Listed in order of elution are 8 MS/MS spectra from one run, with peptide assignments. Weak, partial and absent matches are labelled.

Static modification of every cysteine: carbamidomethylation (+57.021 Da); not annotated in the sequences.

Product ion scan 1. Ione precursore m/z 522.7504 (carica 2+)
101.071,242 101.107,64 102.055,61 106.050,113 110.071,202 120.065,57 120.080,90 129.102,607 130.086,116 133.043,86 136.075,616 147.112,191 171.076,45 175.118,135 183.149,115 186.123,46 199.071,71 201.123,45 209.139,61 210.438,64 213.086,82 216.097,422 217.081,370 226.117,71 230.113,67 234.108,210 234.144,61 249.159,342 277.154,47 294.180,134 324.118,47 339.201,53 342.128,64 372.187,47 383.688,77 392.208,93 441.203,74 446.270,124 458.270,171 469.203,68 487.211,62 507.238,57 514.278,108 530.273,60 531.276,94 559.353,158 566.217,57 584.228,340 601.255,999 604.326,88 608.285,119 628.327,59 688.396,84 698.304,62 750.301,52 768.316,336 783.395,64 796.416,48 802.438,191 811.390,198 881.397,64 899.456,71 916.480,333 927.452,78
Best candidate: KQDDNPIQS (prob. 0.99)
Backbone bonds with an ion: 6 of 8
Peak annotations: imm(Q) 101.071, a1 101.107, y1 106.050, y2-H2O 216.097, y2-NH3 217.081, y2 234.108, internal PIQ 339.201, b3 372.187, b4-H2O 469.203, b4 487.211, b5-NH3 584.228, b5 601.255, b6 698.304, a7 783.395, b7 811.390

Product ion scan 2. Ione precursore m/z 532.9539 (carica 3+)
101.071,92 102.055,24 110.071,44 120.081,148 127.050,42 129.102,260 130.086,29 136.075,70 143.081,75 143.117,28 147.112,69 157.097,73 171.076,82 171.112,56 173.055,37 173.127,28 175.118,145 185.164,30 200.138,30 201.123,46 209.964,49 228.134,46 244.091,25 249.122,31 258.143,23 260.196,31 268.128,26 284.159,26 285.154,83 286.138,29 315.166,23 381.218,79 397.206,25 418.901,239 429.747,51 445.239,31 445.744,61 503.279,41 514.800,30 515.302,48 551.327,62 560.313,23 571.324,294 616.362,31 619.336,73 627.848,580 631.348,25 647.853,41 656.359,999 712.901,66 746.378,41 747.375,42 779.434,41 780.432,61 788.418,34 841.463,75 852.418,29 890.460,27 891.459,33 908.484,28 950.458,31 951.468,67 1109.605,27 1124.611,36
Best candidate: GDIGP(ox)P(ox)GLP(ox)GRPFIR (prob. 0.70) or GDIGP(ox)P(ox)GLPGRP(ox)FIR (prob. 0.05)
The site of the modification is ambiguous.
Peak annotations, assuming the first: imm(F) 120.081, internal GP(ox)-CO 143.081, internal IG-CO 143.117, internal GP(ox) 171.076, internal IG 171.112, b2 173.055, y1 175.118, a3 258.143, b3-H2O 268.128, internal IGP(ox) 284.159, b3 286.138, internal IGP(ox)P(ox) 397.206, y7²⁺ 429.747, y9²⁺ 514.800, y10²⁺ 571.324, y11-NH3²⁺ 619.336, y11²⁺ 627.848, y12²⁺ 656.359, y13²⁺ 712.901, y7-NH3 841.463, y10-NH3 1124.611

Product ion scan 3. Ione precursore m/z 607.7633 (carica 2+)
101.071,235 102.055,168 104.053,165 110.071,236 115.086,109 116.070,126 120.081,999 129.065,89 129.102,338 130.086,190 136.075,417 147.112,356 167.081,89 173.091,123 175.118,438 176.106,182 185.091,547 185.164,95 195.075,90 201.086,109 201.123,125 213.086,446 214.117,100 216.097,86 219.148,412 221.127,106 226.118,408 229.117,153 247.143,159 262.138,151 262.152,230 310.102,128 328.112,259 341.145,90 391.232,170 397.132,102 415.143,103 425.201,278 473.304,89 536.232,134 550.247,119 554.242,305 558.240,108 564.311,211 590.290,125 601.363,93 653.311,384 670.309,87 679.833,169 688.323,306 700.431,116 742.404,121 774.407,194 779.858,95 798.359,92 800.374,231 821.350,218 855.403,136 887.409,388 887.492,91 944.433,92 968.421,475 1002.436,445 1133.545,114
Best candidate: DPDSFVEYDK (prob. 0.99)
Backbone bonds with an ion: 9 of 9
Peak annotations: imm(E) 102.055, imm(F) 120.081, y1-H2O 129.102, y1-NH3 130.086, imm(Y) 136.075, y1 147.112, a2 185.091, b2-H2O 195.075, internal VE-CO 201.123, b2 213.086, internal FV-CO 219.148, internal VE 229.117, internal FV 247.143, y2 262.138, b3-H2O 310.102, b3 328.112, b4-H2O 397.132, b4 415.143, y3 425.201, y4-H2O 536.232, y9²⁺ 550.247, y4 554.242, y5 653.311, y6 800.374, y7 887.409, y8 1002.436

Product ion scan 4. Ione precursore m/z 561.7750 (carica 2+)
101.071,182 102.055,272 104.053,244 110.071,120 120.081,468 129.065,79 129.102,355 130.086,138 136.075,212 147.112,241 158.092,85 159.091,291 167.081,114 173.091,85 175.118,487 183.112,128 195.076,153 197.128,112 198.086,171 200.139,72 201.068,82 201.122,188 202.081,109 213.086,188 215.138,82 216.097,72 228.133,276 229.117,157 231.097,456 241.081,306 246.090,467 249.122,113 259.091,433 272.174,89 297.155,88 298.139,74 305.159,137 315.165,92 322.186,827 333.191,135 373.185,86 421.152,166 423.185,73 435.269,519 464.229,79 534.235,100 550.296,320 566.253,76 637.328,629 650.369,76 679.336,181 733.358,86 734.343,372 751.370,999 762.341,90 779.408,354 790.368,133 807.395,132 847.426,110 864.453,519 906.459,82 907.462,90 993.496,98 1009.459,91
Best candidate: EELNSDLFR (prob. 0.99)
Backbone bonds with an ion: 8 of 8
Peak annotations: a1 102.055, imm(F) 120.081, y1-NH3 158.092, y1 175.118, internal LN-CO 200.139, internal DL-CO 201.122, internal NS 202.081, internal LN 228.133, internal DL 229.117, a2 231.097, b2-H2O 241.081, b2 259.091, internal LNS-H2O 297.155, y2-NH3 305.159, internal LNS 315.165, y2 322.186, y3 435.269, y4 550.296, y5 637.328, y6-H2O 733.358, y6-NH3 734.343, y6 751.370, y7-NH3 847.426, y7 864.453, y8 993.496

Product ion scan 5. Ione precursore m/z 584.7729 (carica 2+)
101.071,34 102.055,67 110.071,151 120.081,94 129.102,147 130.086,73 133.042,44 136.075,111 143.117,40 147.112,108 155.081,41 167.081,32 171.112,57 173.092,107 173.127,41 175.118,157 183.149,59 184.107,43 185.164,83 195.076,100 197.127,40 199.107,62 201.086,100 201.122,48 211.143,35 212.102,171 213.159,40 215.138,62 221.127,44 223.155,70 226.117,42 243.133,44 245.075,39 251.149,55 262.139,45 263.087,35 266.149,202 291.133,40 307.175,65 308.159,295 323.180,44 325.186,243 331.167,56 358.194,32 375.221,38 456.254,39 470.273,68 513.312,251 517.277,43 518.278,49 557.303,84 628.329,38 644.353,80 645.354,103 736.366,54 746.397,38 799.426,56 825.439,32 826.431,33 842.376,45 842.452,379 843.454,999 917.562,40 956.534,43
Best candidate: AETMMMVIDK (prob. 0.75)
Peak annotations: imm(E) 102.055, y1-H2O 129.102, y1-NH3 130.086, y1 147.112, a2 173.092, b2 201.086, y2 262.139, y3-NH3 358.194, y3 375.221, y6 736.366

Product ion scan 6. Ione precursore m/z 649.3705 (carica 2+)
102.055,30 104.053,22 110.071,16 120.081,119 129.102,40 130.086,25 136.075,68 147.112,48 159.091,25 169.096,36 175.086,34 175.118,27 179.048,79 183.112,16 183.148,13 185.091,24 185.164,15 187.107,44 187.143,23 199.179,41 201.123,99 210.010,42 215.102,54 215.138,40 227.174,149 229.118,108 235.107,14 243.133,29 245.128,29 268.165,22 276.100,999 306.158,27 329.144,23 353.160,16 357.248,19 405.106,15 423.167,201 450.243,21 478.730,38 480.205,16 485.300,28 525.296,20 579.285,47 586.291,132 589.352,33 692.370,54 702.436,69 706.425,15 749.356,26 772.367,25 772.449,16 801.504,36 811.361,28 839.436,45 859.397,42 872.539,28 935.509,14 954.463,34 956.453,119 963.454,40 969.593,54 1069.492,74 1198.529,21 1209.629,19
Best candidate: unidentified

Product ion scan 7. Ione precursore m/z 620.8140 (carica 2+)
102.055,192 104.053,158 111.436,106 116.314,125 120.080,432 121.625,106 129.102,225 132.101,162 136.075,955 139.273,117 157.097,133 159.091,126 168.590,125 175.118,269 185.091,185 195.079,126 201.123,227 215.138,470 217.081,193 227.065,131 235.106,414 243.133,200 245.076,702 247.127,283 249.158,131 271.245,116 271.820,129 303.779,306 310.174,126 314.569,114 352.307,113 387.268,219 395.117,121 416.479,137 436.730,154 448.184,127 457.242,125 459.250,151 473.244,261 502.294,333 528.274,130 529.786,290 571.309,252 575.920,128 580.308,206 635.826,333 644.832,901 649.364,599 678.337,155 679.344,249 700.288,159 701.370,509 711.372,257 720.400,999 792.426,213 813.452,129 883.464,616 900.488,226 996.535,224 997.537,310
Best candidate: EDLYAFDVLR (prob. 0.99)
Backbone bonds with an ion: 7 of 9
Peak annotations: a1 102.055, imm(F) 120.080, imm(Y) 136.075, y1 175.118, a2 217.081, b2-H2O 227.065, b2 245.076, y3 387.268, y4 502.294, y5 649.364, y6 720.400, y7 883.464

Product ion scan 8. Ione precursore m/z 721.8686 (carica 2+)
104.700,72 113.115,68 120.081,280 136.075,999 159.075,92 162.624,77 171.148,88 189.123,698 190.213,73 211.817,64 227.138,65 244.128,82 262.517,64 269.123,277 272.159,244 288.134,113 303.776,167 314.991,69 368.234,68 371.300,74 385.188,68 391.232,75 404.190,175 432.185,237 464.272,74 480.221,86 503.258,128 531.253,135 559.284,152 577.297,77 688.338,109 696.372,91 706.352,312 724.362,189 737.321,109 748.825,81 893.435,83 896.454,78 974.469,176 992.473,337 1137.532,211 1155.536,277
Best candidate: TGLFGTFPGNYVVA (prob. 0.99)
Backbone bonds with an ion: 7 of 13
Peak annotations: imm(F) 120.081, imm(Y) 136.075, b2 159.075, y2 189.123, internal PGN 269.123, b3 272.159, internal PGNY 432.185, internal PGNYV 531.253, b6-H2O 559.284, b6 577.297, a7 696.372, b7-H2O 706.352, b7 724.362, b10-H2O 974.469, b10 992.473, b11-H2O 1137.532, b11 1155.536

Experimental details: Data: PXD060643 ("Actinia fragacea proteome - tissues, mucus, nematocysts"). Source species: Actinia fragacea. The sample: extract: SDT buffer protein extract, trypsin digest. Digestion: trypsin. MS/MS on Q Exactive HF, fragmentation by HCD.